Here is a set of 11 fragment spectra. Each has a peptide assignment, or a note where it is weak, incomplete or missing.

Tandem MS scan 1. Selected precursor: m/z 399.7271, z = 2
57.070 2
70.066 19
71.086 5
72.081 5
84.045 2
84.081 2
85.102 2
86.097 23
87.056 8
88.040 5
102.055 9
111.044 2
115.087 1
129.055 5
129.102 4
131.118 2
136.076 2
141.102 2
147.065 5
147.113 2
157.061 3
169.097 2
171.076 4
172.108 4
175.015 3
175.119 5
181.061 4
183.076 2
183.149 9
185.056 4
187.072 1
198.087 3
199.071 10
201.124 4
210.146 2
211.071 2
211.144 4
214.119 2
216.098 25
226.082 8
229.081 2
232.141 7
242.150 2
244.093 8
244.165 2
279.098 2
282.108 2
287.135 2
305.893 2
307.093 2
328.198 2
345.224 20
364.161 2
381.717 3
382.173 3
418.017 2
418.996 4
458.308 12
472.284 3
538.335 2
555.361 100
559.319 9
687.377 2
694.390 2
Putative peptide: NEPILGR
Confidence in the match: 0.99
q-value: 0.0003
From protein: Glycosyl transferase family 2 (NVIE_018130, A0A060HSD4)
Taxon: Nitrososphaera viennensis
Ion assignments: [(175.119, "y1+ +R"), (232.141, "y2+ +G"), (345.224, "y3+ +L"), (458.308, "y4+ +I"), (555.361, "y5+ +P"), (244.093, "b2+ +NE"), (328.198, "y3-NH3+"), (538.335, "y5-NH3+"), (226.082, "b2-H2O+"), (87.056, "a1+"), (216.098, "a2+"), (183.149, "internal-PI-CO"), (211.144, "internal-PI"), (70.066, "imm. P"), (84.045, "imm. E-H2O"), (86.097, "imm. L/I"), (102.055, "imm. E")]

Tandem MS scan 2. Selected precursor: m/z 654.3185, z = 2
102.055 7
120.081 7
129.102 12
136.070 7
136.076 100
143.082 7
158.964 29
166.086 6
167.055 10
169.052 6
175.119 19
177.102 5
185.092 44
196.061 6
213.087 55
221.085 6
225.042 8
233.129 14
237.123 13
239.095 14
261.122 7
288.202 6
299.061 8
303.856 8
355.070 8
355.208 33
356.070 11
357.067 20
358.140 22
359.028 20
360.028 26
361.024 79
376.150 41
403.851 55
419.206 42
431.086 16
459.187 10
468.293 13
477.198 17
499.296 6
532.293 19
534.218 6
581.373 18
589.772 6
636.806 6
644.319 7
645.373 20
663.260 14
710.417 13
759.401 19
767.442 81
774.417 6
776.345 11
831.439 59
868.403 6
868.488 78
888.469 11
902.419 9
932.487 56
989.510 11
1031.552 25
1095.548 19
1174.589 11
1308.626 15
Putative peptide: DPYTGEIIPM(ox)R
Confidence in the match: 0.99
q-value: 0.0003
From protein: Peptide/opine/nickel ABC uptake transporter, substrate-binding protein (NVIE_016160, A0A060HK31)
Taxon: Nitrososphaera viennensis
Ion assignments: [(175.119, "y1+ +R"), (419.206, "y3+ +PM(ox)"), (532.293, "y4+ +I"), (645.373, "y5+ +I"), (774.417, "y6+ +E"), (831.439, "y7+ +G"), (932.487, "y8+ +T"), (1095.548, "y9+ +Y"), (213.087, "b2+ +DP"), (376.150, "b3+ +Y"), (477.198, "b4+ +T"), (534.218, "b5+ +G"), (663.260, "b6+ +E"), (776.345, "b7+ +I"), (355.208, "y3-CH4SO+"), (468.293, "y4-CH4SO+"), (581.373, "y5-CH4SO+"), (710.417, "y6-CH4SO+"), (767.442, "y7-CH4SO+"), (868.488, "y8-CH4SO+"), (1031.552, "y9-CH4SO+"), (1174.589, "y10-H2O+"), (358.140, "b3-H2O+"), (459.187, "b4-H2O+"), (185.092, "a2+"), (233.129, "internal-PY-CO"), (261.122, "internal-PY"), (102.055, "imm. E"), (136.076, "imm. Y")]

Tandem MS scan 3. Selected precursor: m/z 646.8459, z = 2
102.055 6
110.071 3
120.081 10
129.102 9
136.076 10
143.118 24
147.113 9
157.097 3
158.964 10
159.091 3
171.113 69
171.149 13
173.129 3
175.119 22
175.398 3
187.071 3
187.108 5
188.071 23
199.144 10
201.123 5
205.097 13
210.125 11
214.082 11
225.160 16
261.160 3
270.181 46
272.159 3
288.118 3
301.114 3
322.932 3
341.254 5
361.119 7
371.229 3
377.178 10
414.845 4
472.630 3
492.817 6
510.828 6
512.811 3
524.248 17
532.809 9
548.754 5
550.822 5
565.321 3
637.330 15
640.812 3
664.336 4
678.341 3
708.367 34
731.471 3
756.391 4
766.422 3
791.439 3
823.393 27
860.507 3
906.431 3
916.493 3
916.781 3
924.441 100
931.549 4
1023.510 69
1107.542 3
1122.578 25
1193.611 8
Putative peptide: VAVVTDALFSDR
Confidence in the match: 0.99
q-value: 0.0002
From protein: Bmp family protein (NVIE_007390, A0A060HE73)
Taxon: Nitrososphaera viennensis
Ion assignments: [(175.119, "y1+ +R"), (377.178, "y3+ +SD"), (524.248, "y4+ +F"), (637.330, "y5+ +L"), (708.367, "y6+ +A"), (823.393, "y7+ +D"), (924.441, "y8+ +T"), (1023.510, "y9+ +V"), (1122.578, "y10+ +V"), (1193.611, "y11+ +A"), (171.113, "b2+ +VA"), (270.181, "b3+ +V"), (906.431, "y8-H2O+"), (143.118, "a2+"), (171.149, "internal-VV-CO"), (173.129, "internal-VT-CO"), (187.071, "internal-DA"), (199.144, "internal-VV"), (201.123, "internal-VT"), (261.160, "internal-LF"), (288.118, "internal-TDA"), (371.229, "internal-AVVT"), (120.081, "imm. F")]

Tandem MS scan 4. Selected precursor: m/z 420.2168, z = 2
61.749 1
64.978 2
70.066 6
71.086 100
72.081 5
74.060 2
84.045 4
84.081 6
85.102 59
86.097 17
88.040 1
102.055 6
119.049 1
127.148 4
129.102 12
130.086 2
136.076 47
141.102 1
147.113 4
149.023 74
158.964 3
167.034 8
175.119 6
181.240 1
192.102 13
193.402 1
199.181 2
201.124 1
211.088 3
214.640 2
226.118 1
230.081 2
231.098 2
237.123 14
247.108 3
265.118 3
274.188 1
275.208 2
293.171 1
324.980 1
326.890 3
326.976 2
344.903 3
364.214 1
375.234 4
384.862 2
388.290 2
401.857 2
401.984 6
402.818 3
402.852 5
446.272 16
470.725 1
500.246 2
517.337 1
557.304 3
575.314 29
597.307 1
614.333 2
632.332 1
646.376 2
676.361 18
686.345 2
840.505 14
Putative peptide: YTEATVR
Confidence in the match: 0.99
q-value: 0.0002
From protein: DUF432 domain-containing protein (NVIE_000120, A0A060HBN5)
Taxon: Nitrososphaera viennensis
Ion assignments: [(175.119, "y1+ +R"), (274.188, "y2+ +V"), (375.234, "y3+ +T"), (446.272, "y4+ +A"), (575.314, "y5+ +E"), (676.361, "y6+ +T"), (265.118, "b2+ +YT"), (557.304, "y5-H2O+"), (247.108, "b2-H2O+"), (237.123, "a2+"), (72.081, "imm. V"), (74.060, "imm. T"), (84.045, "imm. E-H2O"), (102.055, "imm. E"), (136.076, "imm. Y")]

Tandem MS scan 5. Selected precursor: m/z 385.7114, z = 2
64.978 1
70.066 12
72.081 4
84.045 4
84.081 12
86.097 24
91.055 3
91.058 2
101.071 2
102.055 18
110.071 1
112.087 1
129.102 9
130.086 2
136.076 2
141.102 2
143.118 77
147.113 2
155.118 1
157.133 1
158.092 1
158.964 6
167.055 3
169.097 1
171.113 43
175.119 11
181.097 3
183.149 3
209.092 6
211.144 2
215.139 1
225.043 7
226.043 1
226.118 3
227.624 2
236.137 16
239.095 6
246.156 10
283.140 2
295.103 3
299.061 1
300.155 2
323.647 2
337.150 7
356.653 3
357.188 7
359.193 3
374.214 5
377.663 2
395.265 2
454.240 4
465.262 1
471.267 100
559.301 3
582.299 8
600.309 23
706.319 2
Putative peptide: GLEPQAR
Confidence in the match: 0.99
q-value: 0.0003
From protein: DUF4149 domain-containing protein (NVIE_018900, A0A060HSK5)
Taxon: Nitrososphaera viennensis
Ion assignments: [(175.119, "y1+ +R"), (246.156, "y2+ +A"), (374.214, "y3+ +Q"), (471.267, "y4+ +P"), (236.137, "y4++"), (600.309, "y5+ +E"), (171.113, "b2+ +GL"), (300.155, "b3+ +E"), (158.092, "y1-NH3+"), (357.188, "y3-NH3+"), (454.240, "y4-NH3+"), (227.624, "y4-NH3++"), (582.299, "y5-H2O+"), (143.118, "a2+"), (226.118, "internal-PQ"), (70.066, "imm. P"), (84.045, "imm. E-H2O"), (86.097, "imm. L/I"), (101.071, "imm. Q"), (102.055, "imm. E"), (112.087, "imm. R-NH3")]

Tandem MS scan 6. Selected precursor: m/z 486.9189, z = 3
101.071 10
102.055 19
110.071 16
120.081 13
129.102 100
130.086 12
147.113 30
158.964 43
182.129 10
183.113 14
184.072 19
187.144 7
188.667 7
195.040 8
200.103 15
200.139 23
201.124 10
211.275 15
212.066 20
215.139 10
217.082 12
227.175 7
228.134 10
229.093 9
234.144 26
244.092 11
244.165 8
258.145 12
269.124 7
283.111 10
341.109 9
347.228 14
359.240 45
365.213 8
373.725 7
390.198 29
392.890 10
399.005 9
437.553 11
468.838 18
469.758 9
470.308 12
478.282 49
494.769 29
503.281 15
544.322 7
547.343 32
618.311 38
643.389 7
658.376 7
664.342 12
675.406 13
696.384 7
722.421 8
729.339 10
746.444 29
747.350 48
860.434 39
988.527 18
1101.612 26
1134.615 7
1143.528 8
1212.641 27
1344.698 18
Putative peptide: NNEIKIEDINEK
Confidence in the match: 0.99
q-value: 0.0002
From protein: Tritrans,polycis-undecaprenyl-diphosphate synthase (geranylgeranyl-diphosphate specific) (uppS, A0A060HKY1)
Taxon: Nitrososphaera viennensis
Ion assignments: [(147.113, "y1+ +K"), (390.198, "y3+ +NE"), (503.281, "y4+ +I"), (618.311, "y5+ +D"), (747.350, "y6+ +E"), (860.434, "y7+ +I"), (988.527, "y8+ +K"), (494.769, "y8++"), (1101.612, "y9+ +I"), (1344.698, "y11+ +NE"), (229.093, "b2+ +NN"), (129.102, "y1-H2O+"), (130.086, "y1-NH3+"), (258.145, "y2-H2O+"), (729.339, "y6-H2O+"), (1212.641, "y10-H2O+"), (664.342, "y11-NH3++"), (212.066, "b2-NH3+"), (341.109, "b3-NH3+"), (102.055, "imm. E")]

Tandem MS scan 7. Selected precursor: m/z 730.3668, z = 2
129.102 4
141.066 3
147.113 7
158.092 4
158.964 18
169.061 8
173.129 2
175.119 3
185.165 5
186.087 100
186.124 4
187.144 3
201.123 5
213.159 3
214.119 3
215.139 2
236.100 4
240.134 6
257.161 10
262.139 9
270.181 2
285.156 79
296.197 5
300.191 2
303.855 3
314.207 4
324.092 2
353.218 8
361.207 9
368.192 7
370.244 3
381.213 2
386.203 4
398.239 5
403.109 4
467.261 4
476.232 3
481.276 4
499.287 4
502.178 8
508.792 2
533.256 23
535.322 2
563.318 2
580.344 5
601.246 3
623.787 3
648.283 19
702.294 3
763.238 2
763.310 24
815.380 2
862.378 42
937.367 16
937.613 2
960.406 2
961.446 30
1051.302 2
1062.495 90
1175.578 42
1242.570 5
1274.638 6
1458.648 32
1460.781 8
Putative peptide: ANVITVVDDGDVDK
Confidence in the match: 0.99
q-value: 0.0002
From protein: Nitrogen regulatory protein P-II (NVIE_013340, A0A060HPU0)
Taxon: Nitrososphaera viennensis
Ion assignments: [(147.113, "y1+ +K"), (262.139, "y2+ +D"), (361.207, "y3+ +V"), (476.232, "y4+ +D"), (533.256, "y5+ +G"), (648.283, "y6+ +D"), (763.310, "y7+ +D"), (862.378, "y8+ +V"), (961.446, "y9+ +V"), (1062.495, "y10+ +T"), (1175.578, "y11+ +I"), (1274.638, "y12+ +V"), (186.087, "b2+ +AN"), (285.156, "b3+ +V"), (398.239, "b4+ +I"), (499.287, "b5+ +T"), (129.102, "y1-H2O+"), (169.061, "b2-NH3+"), (381.213, "b4-NH3+"), (481.276, "b5-H2O+"), (580.344, "b6-H2O+"), (158.092, "a2+"), (257.161, "a3+"), (370.244, "a4+"), (173.129, "internal-TV-CO"), (185.165, "internal-VI-CO"), (186.124, "internal-NV-CO"), (187.144, "internal-IT-CO"), (201.123, "internal-TV"), (213.159, "internal-VI"), (214.119, "internal-NV"), (215.139, "internal-IT"), (296.197, "internal-VIT-H2O"), (300.191, "internal-TVV"), (314.207, "internal-VIT"), (403.109, "internal-DDGD")]

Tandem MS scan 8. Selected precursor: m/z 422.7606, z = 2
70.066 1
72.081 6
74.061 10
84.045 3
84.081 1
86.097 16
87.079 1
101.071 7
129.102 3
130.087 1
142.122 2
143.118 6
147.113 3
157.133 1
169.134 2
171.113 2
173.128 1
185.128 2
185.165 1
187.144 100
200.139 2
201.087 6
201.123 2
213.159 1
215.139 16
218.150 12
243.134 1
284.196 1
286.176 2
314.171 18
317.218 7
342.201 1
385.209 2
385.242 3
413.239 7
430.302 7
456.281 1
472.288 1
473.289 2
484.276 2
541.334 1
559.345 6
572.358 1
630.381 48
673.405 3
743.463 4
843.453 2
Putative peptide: TLAELVAK
Confidence in the match: 0.99
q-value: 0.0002
From protein: Putative CorA ion transporter (NVIE_000130, A0A060HFN9)
Taxon: Nitrososphaera viennensis
Ion assignments: [(147.113, "y1+ +K"), (218.150, "y2+ +A"), (317.218, "y3+ +V"), (430.302, "y4+ +L"), (559.345, "y5+ +E"), (630.381, "y6+ +A"), (743.463, "y7+ +L"), (215.139, "b2+ +TL"), (286.176, "b3+ +A"), (129.102, "y1-H2O+"), (130.087, "y1-NH3+"), (200.139, "y2-H2O+"), (201.123, "y2-NH3+"), (541.334, "y5-H2O+"), (74.061, "a1+"), (187.144, "a2+"), (143.118, "internal-VA-CO"), (157.133, "internal-LA-CO"), (171.113, "internal-VA"), (185.128, "internal-LA"), (185.165, "internal-LV-CO"), (201.087, "internal-AE"), (213.159, "internal-LV"), (243.134, "internal-EL"), (284.196, "internal-LVA"), (314.171, "internal-LAE"), (342.201, "internal-ELV"), (413.239, "internal-AELV"), (72.081, "imm. V"), (84.045, "imm. E-H2O"), (84.081, "imm. K-NH3"), (86.097, "imm. L/I")]

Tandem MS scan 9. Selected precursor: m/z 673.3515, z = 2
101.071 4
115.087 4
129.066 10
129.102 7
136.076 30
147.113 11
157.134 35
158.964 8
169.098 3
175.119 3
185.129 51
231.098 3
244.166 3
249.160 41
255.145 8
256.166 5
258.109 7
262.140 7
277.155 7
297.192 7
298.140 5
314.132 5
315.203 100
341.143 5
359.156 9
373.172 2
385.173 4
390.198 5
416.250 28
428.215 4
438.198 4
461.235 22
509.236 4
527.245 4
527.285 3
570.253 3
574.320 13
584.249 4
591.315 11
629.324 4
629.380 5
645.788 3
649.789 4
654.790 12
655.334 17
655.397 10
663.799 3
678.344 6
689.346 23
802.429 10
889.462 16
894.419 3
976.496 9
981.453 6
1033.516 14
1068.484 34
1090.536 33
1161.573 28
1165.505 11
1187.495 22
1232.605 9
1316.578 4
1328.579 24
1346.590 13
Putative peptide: LAAGGSSIDIAQDK
Confidence in the match: 0.99
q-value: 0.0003
From protein: Flagellin (flaB2, A0A060HIR5)
Taxon: Nitrososphaera viennensis
Ion assignments: [(147.113, "y1+ +K"), (262.140, "y2+ +D"), (390.198, "y3+ +Q"), (461.235, "y4+ +A"), (574.320, "y5+ +I"), (689.346, "y6+ +D"), (802.429, "y7+ +I"), (889.462, "y8+ +S"), (976.496, "y9+ +S"), (1033.516, "y10+ +G"), (1090.536, "y11+ +G"), (1161.573, "y12+ +A"), (1232.605, "y13+ +A"), (185.129, "b2+ +LA"), (256.166, "b3+ +A"), (129.102, "y1-H2O+"), (373.172, "y3-NH3+"), (157.134, "a2+"), (428.215, "internal-DIAQ"), (101.071, "imm. Q")]

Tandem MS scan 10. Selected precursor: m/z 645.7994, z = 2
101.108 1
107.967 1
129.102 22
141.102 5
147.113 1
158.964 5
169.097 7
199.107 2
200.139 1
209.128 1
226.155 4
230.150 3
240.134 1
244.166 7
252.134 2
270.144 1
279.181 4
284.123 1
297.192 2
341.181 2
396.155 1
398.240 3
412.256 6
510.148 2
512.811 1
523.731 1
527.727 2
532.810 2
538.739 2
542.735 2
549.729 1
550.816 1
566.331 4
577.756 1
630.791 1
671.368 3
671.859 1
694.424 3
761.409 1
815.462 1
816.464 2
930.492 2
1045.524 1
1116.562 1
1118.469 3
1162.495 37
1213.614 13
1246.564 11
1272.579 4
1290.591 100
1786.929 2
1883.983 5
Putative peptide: KDLQESDGDRQ
Confidence in the match: 0.60
Ion assignments: [(1162.495, "y10+"), (101.108, "a1+"), (1290.591, "p+")]

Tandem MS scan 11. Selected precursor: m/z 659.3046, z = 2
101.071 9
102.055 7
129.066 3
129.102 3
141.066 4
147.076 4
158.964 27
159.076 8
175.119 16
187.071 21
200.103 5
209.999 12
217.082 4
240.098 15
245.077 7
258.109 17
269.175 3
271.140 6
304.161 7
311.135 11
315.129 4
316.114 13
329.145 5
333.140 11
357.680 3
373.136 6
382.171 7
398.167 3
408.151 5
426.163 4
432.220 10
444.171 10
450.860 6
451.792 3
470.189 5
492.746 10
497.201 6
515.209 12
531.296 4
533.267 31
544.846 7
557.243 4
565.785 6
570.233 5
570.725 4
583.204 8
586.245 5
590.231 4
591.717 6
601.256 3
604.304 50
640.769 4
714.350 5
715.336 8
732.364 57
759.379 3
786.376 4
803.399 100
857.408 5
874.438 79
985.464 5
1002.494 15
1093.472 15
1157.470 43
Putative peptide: ADEQAAQATQER
Confidence in the match: 0.99
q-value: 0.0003
From protein: Uncharacterized protein (NVIE_010770, A0A060HF91)
Taxon: Nitrososphaera viennensis
Ion assignments: [(175.119, "y1+ +R"), (304.161, "y2+ +E"), (432.220, "y3+ +Q"), (533.267, "y4+ +T"), (604.304, "y5+ +A"), (732.364, "y6+ +Q"), (803.399, "y7+ +A"), (874.438, "y8+ +A"), (1002.494, "y9+ +Q"), (187.071, "b2+ +AD"), (316.114, "b3+ +E"), (444.171, "b4+ +Q"), (515.209, "b5+ +A"), (586.245, "b6+ +A"), (714.350, "y6-H2O+"), (715.336, "y6-NH3+"), (357.680, "y6-H2O++"), (786.376, "y7-NH3+"), (857.408, "y8-NH3+"), (985.464, "y9-NH3+"), (492.746, "y9-H2O++"), (426.163, "b4-H2O+"), (497.201, "b5-H2O+"), (159.076, "a2+"), (200.103, "internal-QA"), (217.082, "internal-DE-CO"), (240.098, "internal-EQ-H2O"), (245.077, "internal-DE"), (258.109, "internal-EQ"), (271.140, "internal-QAA"), (311.135, "internal-EQA-H2O"), (329.145, "internal-EQA"), (373.136, "internal-DEQ"), (101.071, "imm. Q"), (102.055, "imm. E")]

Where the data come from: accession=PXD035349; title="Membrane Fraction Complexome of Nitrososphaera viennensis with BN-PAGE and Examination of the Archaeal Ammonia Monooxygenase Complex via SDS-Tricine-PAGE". The origin of the sample is Nitrososphaera viennensis EN76. Proteins were cut into peptides with trypsin. Instrument: Q Exactive HF. These are deconvoluted peaks, so an ion of higher charge, the precursor included, can appear at its 1+ m/z.